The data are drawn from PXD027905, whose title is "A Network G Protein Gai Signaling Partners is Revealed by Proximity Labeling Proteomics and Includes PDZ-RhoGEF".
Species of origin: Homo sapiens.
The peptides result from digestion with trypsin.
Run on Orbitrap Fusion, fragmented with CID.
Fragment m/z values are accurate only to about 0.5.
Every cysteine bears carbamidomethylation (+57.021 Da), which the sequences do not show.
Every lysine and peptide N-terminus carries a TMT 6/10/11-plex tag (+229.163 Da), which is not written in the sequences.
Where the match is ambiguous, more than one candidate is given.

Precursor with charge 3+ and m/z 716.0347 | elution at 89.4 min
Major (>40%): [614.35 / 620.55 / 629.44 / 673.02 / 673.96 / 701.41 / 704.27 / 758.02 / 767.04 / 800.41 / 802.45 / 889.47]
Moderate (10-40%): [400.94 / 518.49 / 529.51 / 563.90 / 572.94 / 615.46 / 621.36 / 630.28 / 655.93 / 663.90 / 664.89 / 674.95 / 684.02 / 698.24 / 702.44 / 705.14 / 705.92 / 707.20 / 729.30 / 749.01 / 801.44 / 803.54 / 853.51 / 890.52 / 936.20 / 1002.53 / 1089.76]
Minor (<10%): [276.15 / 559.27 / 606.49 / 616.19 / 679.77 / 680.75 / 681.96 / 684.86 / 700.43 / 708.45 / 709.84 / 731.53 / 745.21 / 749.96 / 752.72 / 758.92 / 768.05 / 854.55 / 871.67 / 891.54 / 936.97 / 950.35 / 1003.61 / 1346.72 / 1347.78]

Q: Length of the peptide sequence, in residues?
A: Length: 17 residues.

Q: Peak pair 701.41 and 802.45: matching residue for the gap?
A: Subtraction gives 101.04, which matches the residue mass of threonine (T) (101.05).

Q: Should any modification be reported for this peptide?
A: No, nothing to report.

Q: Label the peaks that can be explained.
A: 276.15 = y2 | 614.35 = y5 | 701.41 = y6 | 802.45 = y7 | 889.47 = y8 | 1002.53 = y9 | 1346.72 = y12 | 673.96 = y12^2+ | 729.30 = b4 | 800.41 = b5 | 400.94 = b5^2+ | 529.51 = b7^2+ | 572.94 = b8^2+ | 629.44 = b9^2+ | 673.02 = b10^2+ | 767.04 = b12^2+ | 936.20 = b15^2+ | 700.43 = y13-H2O^2+ | 563.90 = b8-H2O^2+ | 620.55 = b9-H2O^2+ | 663.90 = b10-H2O^2+ | 758.02 = b12-H2O^2+ | 702.44 = y6 iso1 | 801.44 = b5 iso1 | 803.54 = y7 iso1 | 1003.61 = y9 iso1

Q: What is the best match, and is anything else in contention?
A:
1. HFSQAPCSLSTSPLQTR: 99%

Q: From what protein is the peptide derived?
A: Unconventional myosin-XIX (MYO19, Q96H55), residues 839 to 855.

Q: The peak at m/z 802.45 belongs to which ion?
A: m/z 802.45 corresponds to y7, i.e. the last 7 residues (TSPLQTR), charge 1+.

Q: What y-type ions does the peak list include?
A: y2, y5, y6, y7, y8, y9 and y12.

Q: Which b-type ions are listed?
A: b4, b5, b7, b8, b9, b10, b12 and b15.